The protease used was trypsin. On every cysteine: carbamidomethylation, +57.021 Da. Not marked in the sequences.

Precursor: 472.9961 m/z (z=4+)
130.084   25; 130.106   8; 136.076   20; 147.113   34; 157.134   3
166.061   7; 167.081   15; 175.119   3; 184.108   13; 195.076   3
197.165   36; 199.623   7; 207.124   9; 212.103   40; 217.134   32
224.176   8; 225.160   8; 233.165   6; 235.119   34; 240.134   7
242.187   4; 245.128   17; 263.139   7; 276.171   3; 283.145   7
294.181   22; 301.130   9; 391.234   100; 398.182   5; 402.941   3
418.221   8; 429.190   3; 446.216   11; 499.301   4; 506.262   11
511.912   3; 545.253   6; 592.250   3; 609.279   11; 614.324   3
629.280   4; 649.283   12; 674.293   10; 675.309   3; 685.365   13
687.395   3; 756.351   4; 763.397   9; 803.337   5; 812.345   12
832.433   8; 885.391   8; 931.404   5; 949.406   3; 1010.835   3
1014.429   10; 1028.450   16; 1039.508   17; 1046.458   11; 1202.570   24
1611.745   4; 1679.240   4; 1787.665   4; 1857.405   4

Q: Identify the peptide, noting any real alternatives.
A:
1) KIPNPHYFEEKDPFK	99%

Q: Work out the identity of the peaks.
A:
391.23	y3
147.11	y1
130.08	y1-NH3
1202.57	y9
294.18	y2
136.08	Y immonium
1039.51	y8
446.22	int(PNPH)
609.28	int(PNPHY)
506.26	y4
674.29	int(PHYFE)
763.40	y6
225.16	b2-NH3
224.18	b2-H2O
545.25	int(PHYF)
803.34	int(PHYFEE)
398.18	int(PHY)
756.35	int(PNPHYF)
242.19	b2
276.17	y2-H2O
687.40	b6

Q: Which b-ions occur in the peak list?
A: b2 and b6.

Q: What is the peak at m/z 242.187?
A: You are looking at b2 at m/z 242.187, which corresponds to the first 2 residues (KI), charge 1+.

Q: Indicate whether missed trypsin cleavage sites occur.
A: 2 altogether: after K1 and K11.

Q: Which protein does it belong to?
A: SmIrV1 protein (Q04702), residues 379 to 393.